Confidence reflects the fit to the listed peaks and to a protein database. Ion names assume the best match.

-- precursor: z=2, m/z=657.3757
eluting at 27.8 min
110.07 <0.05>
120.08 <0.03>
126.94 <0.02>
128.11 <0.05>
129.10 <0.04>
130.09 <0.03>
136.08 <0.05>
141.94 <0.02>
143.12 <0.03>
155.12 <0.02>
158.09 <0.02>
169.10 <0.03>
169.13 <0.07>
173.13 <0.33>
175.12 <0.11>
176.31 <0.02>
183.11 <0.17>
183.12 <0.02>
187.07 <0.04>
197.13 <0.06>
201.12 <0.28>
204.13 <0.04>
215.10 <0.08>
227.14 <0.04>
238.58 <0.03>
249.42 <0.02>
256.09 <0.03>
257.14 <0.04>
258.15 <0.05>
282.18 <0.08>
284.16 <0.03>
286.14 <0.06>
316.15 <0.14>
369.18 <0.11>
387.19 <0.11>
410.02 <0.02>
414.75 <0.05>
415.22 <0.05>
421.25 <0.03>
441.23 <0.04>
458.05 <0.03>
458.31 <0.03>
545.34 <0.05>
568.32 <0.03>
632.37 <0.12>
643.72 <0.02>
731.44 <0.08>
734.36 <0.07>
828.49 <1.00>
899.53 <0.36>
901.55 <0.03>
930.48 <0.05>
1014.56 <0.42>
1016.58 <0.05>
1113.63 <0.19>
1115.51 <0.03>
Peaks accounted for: {"y1": 175.12, "y4": 458.31, "y5": 545.34, "y6": 632.37, "y7": 731.44, "y8": 828.49, "y8^2": 414.75, "y9": 899.53, "y10": 1014.56, "y11": 1113.63, "b2": 201.12, "b4": 415.22, "y1-17": 158.09, "b2-18": 183.11, "b3-18": 282.18, "a2": 173.13, "int(AP)": 169.10, "int(PV-28)": 169.13, "int(DA)": 187.07, "int(PV)": 197.13, "int(VD)": 215.10, "int(SVA)": 258.15, "int(PVS)": 284.16, "int(VDA)": 286.14, "int(TVD)": 316.15, "int(TVDA)": 387.19}
Best hit: VTVDAPVSSVALR
How sure: 99%
Chemical formula: C57H100N16O19
Monoisotopic mass: 1312.7351 Da
Precursor error: +1.4 ppm
Observed mass: 1312.737 Da

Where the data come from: Protease: trypsin. Spectrometer: Q Exactive.